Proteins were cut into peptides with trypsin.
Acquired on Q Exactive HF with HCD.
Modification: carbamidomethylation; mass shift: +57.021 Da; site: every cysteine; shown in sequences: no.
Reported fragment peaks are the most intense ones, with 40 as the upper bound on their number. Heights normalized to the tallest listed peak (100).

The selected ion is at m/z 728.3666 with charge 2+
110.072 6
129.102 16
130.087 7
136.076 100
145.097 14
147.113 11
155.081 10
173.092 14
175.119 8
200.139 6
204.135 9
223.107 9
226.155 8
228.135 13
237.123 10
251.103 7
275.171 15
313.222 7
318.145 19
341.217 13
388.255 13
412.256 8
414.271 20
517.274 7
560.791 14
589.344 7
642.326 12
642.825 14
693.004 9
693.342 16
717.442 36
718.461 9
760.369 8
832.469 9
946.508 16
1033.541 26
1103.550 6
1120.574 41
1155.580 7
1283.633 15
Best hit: ATYSSNDFRPGLK
Chance of being right: 99%
Modifications: none
Calculated mass: 1454.7154 Da
Precursor mass error: +2.2 ppm
Explained intensity: 71%
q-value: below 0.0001
Neutral mass: 1454.719 Da
Residues whose order the peaks leave open: A1-T2, F8-R9, P10-L12
What each peak is: y1-H2O = 129.10, y1-NH3 = 130.09, imm(Y) = 136.08, a2 = 145.10, y1 = 147.11, b2-H2O = 155.08, b2 = 173.09, int. YS-CO = 223.11, int. YS = 251.10, b3-H2O = 318.15, y4 = 414.27, y9++ = 517.27, y10++ = 560.79, y11++ = 642.33, y11++ isotope = 642.83, y6 = 717.44, y7 = 832.47, y8 = 946.51, y9 = 1033.54, y10-NH3 = 1103.55, y10 = 1120.57, y11 = 1283.63